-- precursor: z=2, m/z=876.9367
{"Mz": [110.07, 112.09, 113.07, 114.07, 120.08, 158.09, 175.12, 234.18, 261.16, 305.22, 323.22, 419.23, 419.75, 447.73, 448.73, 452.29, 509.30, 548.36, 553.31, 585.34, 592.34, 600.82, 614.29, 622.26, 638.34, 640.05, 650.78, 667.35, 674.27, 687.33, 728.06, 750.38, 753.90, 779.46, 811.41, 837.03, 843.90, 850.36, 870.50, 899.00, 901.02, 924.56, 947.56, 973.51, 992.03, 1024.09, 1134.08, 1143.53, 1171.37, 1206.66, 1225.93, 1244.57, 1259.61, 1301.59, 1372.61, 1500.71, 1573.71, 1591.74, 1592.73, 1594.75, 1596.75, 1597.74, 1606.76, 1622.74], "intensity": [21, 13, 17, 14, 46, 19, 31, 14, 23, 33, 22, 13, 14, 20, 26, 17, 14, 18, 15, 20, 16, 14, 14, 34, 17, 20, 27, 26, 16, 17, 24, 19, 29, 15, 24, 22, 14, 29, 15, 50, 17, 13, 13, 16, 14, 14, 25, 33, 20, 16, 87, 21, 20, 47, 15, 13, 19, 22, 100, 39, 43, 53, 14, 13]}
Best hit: [TMTpro]-FGTFLFNC[Carbamidomethyl]ESAR
Confidence: 99%
PTMs: a TMTpro tag on the N-terminus and carbamidomethylation on C8
Formula: C73[13C]7H118N18[15N]2O22S
Calculated monoisotopic mass: 1751.8626 Da
Mass error: -2.1 ppm
Cleavages seen: 6 of 11
From protein: Myotubularin (MTM1, Q13496)
Residues: 475-486
Neutral mass: 1751.859 Da
Matched peaks: 175.12 (y1); 622.26 (y5); 1143.53 (y9); 1244.57 (y10); 1301.59 (y11); 452.29 (b1); 509.30 (b2); 870.50 (b5); 158.09 (y1-NH3); 592.34 (b3-H2O); 112.09 (immonium R-NH3); 120.08 (immonium F)

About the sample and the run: Source species: Homo sapiens. Sample details: run type: fraction series; material: spinal cord tissue; extract: high-pH reversed-phase peptide fraction; fraction: 24. The enzyme used for digestion was trypsin. MS instrument: Orbitrap Astral | fragmentation: HCD.